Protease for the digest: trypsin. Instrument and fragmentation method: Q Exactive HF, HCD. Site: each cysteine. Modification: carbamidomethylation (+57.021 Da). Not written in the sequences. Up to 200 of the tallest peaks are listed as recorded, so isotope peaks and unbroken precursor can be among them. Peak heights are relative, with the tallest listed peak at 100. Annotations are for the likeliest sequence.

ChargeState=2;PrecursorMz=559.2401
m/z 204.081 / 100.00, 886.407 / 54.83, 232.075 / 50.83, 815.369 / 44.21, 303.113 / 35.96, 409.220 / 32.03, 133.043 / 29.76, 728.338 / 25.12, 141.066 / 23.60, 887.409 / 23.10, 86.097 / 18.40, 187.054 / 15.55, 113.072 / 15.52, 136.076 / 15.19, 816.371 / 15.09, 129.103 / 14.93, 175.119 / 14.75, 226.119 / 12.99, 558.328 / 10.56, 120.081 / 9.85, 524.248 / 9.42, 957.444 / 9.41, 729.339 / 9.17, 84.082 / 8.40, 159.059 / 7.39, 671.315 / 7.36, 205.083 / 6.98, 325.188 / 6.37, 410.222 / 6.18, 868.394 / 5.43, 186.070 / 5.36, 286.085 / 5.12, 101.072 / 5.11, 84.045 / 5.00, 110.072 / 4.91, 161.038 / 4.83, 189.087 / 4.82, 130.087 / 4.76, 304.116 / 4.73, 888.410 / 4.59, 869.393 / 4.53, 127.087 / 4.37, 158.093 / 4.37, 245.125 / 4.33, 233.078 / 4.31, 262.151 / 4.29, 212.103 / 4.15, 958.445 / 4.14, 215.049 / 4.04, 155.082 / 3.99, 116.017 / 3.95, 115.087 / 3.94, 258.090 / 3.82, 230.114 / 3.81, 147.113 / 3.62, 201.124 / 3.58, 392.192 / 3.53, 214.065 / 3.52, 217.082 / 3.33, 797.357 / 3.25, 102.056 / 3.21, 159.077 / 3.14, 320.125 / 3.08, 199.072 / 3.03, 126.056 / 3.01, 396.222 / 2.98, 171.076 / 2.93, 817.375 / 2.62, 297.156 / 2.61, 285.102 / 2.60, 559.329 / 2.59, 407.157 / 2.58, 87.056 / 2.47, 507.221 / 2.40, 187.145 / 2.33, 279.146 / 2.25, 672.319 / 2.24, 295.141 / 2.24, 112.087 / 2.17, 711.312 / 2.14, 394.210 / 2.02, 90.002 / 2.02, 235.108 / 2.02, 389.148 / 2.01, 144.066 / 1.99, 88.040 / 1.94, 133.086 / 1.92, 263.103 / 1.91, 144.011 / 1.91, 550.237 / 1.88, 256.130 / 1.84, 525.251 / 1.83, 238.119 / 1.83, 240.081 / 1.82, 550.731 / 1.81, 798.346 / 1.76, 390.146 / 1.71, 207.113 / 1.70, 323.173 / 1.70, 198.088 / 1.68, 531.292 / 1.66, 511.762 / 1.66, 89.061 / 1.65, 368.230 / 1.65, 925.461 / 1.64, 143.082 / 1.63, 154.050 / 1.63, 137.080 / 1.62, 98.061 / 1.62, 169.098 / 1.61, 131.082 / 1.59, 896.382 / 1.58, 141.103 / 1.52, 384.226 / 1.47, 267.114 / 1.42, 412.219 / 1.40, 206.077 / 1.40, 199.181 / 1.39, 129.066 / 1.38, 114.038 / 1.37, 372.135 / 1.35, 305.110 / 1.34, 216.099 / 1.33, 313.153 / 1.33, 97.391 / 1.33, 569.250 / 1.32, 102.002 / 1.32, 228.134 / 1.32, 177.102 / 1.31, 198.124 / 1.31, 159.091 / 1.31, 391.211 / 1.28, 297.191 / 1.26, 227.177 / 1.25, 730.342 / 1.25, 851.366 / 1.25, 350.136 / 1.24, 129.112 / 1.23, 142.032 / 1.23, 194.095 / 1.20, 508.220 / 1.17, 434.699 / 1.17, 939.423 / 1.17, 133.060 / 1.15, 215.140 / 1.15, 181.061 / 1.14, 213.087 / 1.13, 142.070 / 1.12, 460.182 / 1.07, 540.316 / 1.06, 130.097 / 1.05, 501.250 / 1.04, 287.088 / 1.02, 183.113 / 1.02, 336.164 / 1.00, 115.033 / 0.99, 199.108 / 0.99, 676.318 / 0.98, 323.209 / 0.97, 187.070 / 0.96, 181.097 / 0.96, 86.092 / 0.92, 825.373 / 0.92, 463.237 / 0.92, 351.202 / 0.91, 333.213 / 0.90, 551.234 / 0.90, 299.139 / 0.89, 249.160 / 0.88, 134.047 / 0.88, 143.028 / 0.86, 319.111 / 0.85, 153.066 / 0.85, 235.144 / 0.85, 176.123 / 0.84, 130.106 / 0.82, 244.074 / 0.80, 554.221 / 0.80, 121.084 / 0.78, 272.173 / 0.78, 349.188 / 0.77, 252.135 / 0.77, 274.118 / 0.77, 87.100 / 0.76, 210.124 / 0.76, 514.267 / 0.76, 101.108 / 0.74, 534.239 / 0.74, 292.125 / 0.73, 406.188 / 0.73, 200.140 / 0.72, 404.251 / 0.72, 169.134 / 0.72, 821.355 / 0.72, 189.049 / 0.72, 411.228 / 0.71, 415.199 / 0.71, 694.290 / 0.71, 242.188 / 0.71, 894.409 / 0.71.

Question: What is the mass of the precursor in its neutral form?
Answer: Neutral mass = 2 × (m/z − 1.00728) = 1116.466 Da.

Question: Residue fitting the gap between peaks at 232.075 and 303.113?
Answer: Observed difference: 71.038. Matching residue: alanine (A). Residue mass: 71.037.

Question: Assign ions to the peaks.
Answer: 88.040 imm D; 112.087 imm R-NH3; 115.087 internal AA-CO; 120.081 imm F; 121.084 imm F 13C; 129.112 imm R; 131.082 internal AS-CO; 133.043 a1; 134.047 a1 13C; 141.066 internal AS-H2O; 142.070 internal AS-H2O 13C; 143.082 internal AA; 158.093 y1-NH3; 159.077 internal AS; 175.119 y1; 176.123 y1 13C; 198.088 internal ASG-H2O; 204.081 a2; 205.083 a2 13C; 207.113 internal FS-CO; 212.103 internal AAS-H2O; 214.065 b2-H2O; 216.099 internal ASG; 230.114 internal AAS; 232.075 b2; 233.078 b2 13C; 235.108 internal FS; 245.125 y2-NH3; 262.151 y2; 263.103 internal FD; 285.102 b3-H2O; 303.113 b3; 304.116 b3 13C; 320.125 internal GFD; 336.164 y5 2+; 350.136 internal DFS; 372.135 b4-H2O; 390.146 b4; 391.211 y3-H2O; 392.192 y3-NH3; 407.157 internal SGFD; 409.220 y3; 410.222 y3 13C; 411.228 y3 13C2; 434.699 y8-H2O 2+; 507.221 y4-NH3; 508.220 y4-NH3 13C; 524.248 y4; 525.251 y4 13C; 550.237 precursor-H2O 2+; 550.731 precursor-NH3 2+; 551.234 precursor-NH3 2+ 13C; 671.315 y5; 672.319 y5 13C; 711.312 y6-NH3; 728.338 y6; 729.339 y6 13C; 730.342 y6 13C2; 797.357 y7-H2O; 798.346 y7-NH3; 815.369 y7; 816.371 y7 13C; 817.375 y7 13C2; 868.394 y8-H2O; 869.393 y8-H2O 13C; 886.407 y8; 887.409 y8 13C; 888.410 y8 13C2; 957.444 y9; 958.445 y9 13C

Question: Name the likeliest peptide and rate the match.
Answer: CAASGFDFSR
Conf.: 0.99

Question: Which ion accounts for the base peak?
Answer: m/z 204.081 is identified as a2, representing the first 2 residues (CA), charge 1+, minus CO.